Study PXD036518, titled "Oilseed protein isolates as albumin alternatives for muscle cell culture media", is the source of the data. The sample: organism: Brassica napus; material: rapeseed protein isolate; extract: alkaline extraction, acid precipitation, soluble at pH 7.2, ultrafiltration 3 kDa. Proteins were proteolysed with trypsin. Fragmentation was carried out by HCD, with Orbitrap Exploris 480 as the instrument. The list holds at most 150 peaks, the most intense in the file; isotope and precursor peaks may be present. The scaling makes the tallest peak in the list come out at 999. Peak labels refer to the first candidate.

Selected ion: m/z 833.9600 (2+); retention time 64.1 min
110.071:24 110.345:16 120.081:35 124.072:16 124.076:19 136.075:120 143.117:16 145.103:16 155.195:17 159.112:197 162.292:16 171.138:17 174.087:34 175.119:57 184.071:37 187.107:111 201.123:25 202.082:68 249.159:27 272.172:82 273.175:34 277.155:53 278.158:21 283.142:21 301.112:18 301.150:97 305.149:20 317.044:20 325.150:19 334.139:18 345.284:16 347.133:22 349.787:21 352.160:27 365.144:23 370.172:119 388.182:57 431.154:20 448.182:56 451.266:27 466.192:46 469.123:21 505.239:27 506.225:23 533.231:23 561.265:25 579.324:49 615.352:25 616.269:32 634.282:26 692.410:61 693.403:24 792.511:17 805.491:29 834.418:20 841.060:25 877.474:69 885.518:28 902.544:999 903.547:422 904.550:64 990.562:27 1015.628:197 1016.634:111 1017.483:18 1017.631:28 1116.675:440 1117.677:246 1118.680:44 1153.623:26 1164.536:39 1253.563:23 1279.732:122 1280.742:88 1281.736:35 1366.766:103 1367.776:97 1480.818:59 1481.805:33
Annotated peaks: 902.54 -> y7, 1116.68 -> y9, 903.55 -> y7 M+1, 1117.68 -> y9 M+1, 159.11 -> a2, 1015.63 -> y8, 1279.73 -> y10, 136.08 -> Imm-Y, 370.17 -> b4-18, 1016.63 -> y8 M+1, 187.11 -> b2, 1366.77 -> y11, 1367.78 -> y11 M+1, 301.15 -> b3, 1280.74 -> y10 M+1, 202.08 -> int. NS, 904.55 -> y7 M+2, 692.41 -> y5, 1480.82 -> y12, 175.12 -> y1, 388.18 -> b4, 277.16 -> int. YI, 579.32 -> y4, 466.19 -> int. NSYT, 1118.68 -> y9 M+2, 184.07 -> int. NS-18, 1281.74 -> y10 M+2, 174.09 -> int. NS-28, 805.49 -> y6, 885.52 -> y7-17, 1017.63 -> y8 M+2, 249.16 -> int. YI-28, 451.27 -> y3, 634.28 -> b6-18, 615.35 -> int. PILQY, 533.23 -> b5-18, 365.14 -> int. NSY, 347.13 -> int. NSY-18, 283.14 -> b3-18, 278.16 -> int. YI M+1
Top hit: SVNSYTLPILQYIR (near certain, 99%)
Mods: none | Formula: C77H123N19O22 | Theoretical neutral mass: 1665.9090 Da | Matched intensity: 81% | Backbone bonds with an ion: 11 of 13 | Specificity: one end was not made by the enzyme